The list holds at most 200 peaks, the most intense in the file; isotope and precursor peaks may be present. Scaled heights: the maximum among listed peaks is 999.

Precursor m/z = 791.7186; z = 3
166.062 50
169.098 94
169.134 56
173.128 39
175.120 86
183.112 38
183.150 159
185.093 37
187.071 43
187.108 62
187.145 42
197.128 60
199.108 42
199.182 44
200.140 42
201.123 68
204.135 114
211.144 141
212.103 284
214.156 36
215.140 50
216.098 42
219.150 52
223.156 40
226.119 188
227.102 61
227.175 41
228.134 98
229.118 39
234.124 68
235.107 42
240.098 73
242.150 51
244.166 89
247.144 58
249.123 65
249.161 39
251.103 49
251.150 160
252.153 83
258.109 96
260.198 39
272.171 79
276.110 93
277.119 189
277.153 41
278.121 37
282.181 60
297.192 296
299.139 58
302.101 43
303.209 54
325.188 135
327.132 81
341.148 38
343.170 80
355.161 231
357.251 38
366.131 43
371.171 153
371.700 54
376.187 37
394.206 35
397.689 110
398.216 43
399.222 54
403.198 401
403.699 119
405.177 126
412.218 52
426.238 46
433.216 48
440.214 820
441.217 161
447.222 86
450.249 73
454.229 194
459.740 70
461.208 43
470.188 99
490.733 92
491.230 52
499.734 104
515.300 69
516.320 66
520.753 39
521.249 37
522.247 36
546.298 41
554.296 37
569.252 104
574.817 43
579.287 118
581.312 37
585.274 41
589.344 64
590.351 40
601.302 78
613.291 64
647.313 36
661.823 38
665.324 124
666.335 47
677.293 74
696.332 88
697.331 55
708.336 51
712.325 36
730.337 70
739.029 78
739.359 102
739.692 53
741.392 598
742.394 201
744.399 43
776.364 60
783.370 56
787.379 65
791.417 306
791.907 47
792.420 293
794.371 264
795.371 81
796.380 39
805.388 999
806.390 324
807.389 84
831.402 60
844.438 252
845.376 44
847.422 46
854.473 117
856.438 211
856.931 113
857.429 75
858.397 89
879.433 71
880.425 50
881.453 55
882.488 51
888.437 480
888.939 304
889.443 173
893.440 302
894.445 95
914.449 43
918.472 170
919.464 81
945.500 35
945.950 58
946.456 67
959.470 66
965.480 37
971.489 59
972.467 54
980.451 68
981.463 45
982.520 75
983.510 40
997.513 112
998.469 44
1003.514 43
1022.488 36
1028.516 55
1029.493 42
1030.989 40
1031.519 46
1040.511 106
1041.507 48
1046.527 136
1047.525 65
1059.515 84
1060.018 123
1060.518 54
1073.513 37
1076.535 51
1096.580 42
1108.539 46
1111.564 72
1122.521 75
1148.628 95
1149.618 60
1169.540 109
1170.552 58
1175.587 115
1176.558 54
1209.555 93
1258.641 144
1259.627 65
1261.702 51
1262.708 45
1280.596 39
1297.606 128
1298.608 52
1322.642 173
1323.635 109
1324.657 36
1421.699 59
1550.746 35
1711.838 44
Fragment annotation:
450.249  y3 +M[Oxidation]RK
579.287  y4 +E
708.336  y5 +E
805.388  y6 +P
403.198  y6^2
918.472  y7 +L
459.740  y7^2
1046.527  y8 +Q
1322.642  y10 +FE
661.823  y10^2
1421.699  y11 +V
1550.746  y12 +E
888.437  y14^2 +PQ
945.950  y15^2 +D
1059.515  y18^2 +GGI
739.029  y19^3 +P
741.392  y6-CH4SO
787.379  y6-H2O
854.473  y7-CH4SO
1028.516  y8-H2O
1258.641  y10-CH4SO
831.402  y13-NH3^2
856.438  y14-CH4SO^2
879.433  y14-H2O^2
1022.488  y17-NH3^2
228.134  a3
212.103  internal PGG
226.119  internal APG
325.188  internal PGGI
341.148  internal DPQ
355.161  internal PQE
376.187  internal EVF
405.177  internal FEQ
440.214  internal PGGID
454.229  internal IDPQ
470.188  internal DPQE
601.302  internal PQEVF
730.337  internal PQEVFE
403.699  y6^2 13C
441.217  internal PGGID 13C
739.359  y19^3 13C
739.692  y19^3 13C2
742.394  y6-CH4SO 13C
806.390  y6 13C
807.389  y6 13C2
888.939  y14^2 13C
889.443  y14^2 13C2
946.456  y15^2 13C
1047.525  y8 13C
1060.018  y18^2 13C
1060.518  y18^2 13C2
1323.635  y10 13C
Interpretation: SAPGGIDPQEVFEQLPEEM[Oxidation]RK
Conf.: 0.99
Molecular formula: C102H161N27O36S
Mass error: +0.9 ppm
Explained intensity: 45%
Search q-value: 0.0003
Protein: Probable Hsp90 co-chaperone cdc37 (cdc-37, O02108)
Further peaks fit a co-eluting peptide: GAVFSYDPIGC[Carbamidomethyl]IER, charge 2, m/z 792.38; its peaks: y1 175.120, y7 844.438, y9 1122.521, y10 1209.555, b12 1280.596

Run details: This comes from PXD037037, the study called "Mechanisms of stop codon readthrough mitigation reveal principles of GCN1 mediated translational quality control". The study covers Caenorhabditis elegans and Homo sapiens. Enzyme: trypsin. These are HCD spectra acquired on Q Exactive HF.